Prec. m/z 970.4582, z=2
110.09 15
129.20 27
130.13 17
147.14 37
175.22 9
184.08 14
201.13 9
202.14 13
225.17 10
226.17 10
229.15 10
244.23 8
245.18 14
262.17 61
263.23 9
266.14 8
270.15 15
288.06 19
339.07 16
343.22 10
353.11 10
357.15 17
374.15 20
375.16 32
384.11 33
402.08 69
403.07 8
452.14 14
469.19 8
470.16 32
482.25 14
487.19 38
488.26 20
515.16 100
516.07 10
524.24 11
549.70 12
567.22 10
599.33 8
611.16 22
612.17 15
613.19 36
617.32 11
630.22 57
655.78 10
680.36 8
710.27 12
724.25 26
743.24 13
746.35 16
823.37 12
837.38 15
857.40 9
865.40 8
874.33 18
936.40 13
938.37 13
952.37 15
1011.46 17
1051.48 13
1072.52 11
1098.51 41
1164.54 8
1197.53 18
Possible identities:
1) C(+39.99)GSNIDLVSHQEELLDK | 75%
2) none of these | 25%
Observed mass: 1938.902 Da
Ion assignments: 110.09 -> immonium H | 147.14 -> y1 | 201.13 -> b2 | 262.17 -> y2 | 288.06 -> b3 | 357.15 -> y3-H2O | 374.15 -> a4 | 375.16 -> y3 | 384.11 -> b4-H2O | 402.08 -> b4 | 403.07 -> b4 isotope | 487.19 -> a5 | 488.26 -> y4 | 515.16 -> b5 | 516.07 -> b5 isotope | 549.70 -> y9(2+) | 599.33 -> y5-H2O or y10(2+) | 613.19 -> b6-NH3 | 617.32 -> y5 | 630.22 -> b6 | 655.78 -> y11(2+) | 743.24 -> b7 | 746.35 -> y6 | 857.40 -> y7-NH3 | 874.33 -> y7 | 1011.46 -> y8 | 1098.51 -> y9 | 1197.53 -> y10

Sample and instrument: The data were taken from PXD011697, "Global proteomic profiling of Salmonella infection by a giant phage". Organism(s): Salmonella phage SPN3US. Digestion was done with trypsin. What were the spectra measured on? Orbitrap Fusion Lumos. MS2 resolution: low (0.5 m/z tolerance).